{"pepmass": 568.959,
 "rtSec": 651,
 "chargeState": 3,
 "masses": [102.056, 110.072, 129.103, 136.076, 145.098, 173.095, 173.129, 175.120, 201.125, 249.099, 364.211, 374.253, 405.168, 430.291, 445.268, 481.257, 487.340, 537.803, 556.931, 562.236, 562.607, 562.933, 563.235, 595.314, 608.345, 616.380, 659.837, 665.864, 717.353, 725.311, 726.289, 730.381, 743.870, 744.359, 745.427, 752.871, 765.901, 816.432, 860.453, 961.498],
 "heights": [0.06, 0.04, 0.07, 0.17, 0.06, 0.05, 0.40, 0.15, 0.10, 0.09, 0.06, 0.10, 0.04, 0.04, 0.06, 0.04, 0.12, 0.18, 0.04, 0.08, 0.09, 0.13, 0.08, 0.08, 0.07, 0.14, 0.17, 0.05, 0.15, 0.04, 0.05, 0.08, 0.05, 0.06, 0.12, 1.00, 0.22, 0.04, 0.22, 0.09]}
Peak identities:
175.120	y1
430.291	y3
537.803	y9^2
595.314	y10^2
659.837	y11^2
717.353	y12^2
752.871	y13^2
201.125	b2
743.870	y13-H2O^2
744.359	y13-NH3^2
173.129	a2
102.056	Imm-E
110.072	Imm-H
Rank 1: TVADEDAHHLADVRR
Match confidence: almost certain
Modifications: none; Monoisotopic mass: 1703.8339 Da; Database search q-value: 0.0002; Protein: glycerol-3-phosphate dehydrogenase (DEACI_1301, A0A8S0W2E3); Residues: 456-470; Precursor neutral mass: 1703.855 Da; Order not shown by the fragments: T1-V2, A7-D12, V13-R14

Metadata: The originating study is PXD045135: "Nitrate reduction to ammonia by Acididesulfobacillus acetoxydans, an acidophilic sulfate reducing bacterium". Sampled organism(s): Acididesulfobacillus acetoxydans. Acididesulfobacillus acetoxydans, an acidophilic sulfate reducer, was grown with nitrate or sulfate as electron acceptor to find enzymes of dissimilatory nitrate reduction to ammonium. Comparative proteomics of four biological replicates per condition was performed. Conditions of this sample: strain: DSM 29876; material: cells; medium: anoxic basal medium with glycerol and yeast extract; time: mid-exponential phase; treatment: sulfate as electron acceptor (20 mM sulfate). Protease used: trypsin. The peptide ions were fragmented by HCD; the mass spectrometer was Orbitrap Exploris 480.